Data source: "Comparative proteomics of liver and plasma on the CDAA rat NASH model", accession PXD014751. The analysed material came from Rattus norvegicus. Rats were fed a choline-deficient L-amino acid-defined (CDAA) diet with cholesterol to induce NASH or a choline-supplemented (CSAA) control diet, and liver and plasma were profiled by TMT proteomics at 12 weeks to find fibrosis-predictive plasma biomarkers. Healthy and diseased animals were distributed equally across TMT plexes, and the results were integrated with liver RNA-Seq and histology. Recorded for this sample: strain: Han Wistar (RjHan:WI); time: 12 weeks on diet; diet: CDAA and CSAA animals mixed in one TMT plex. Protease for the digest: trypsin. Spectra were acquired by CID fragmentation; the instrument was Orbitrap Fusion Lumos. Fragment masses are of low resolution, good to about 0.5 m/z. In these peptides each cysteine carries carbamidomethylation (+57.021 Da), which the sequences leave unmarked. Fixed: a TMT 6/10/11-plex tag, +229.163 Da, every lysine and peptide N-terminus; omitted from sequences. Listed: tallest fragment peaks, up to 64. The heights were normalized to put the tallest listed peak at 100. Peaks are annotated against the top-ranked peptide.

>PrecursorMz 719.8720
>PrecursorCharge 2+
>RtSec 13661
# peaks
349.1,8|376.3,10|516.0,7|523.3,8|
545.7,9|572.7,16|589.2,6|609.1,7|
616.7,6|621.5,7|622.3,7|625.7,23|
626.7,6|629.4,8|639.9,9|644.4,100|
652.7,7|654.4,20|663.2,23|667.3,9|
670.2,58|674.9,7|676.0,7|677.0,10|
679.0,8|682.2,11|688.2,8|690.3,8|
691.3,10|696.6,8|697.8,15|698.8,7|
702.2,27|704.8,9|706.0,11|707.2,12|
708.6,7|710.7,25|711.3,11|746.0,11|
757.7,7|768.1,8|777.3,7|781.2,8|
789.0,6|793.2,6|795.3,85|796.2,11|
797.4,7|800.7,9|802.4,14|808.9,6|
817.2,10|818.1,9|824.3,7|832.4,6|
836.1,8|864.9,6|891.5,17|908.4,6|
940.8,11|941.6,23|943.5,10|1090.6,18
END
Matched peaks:
- 349.1: y3
- 795.3: y7
- 908.4: y8
- 644.4: b4
- 943.5: b7
- 1090.6: b8
- 777.3: y7-H2O
- 796.2: y7 M+1
Best match: LSTLPSDFCGL
Match probability: 0.98
Mods: only the fixed ones | Molecular formula: C61[13C]4H104N13[15N]O20S | Theoretical neutral mass: 1437.7377 Da | Error: -5.7 ppm | Share of listed intensity explained: 28% | Bonds covered: 4 of 10 | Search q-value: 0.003 | Protein match: Leucine-rich repeat-containing protein 59 (Lrrc59, Q5RJR8) | Taxon: Rattus norvegicus | Order not shown by the fragments: L1-T3, P5-D7, C9-L11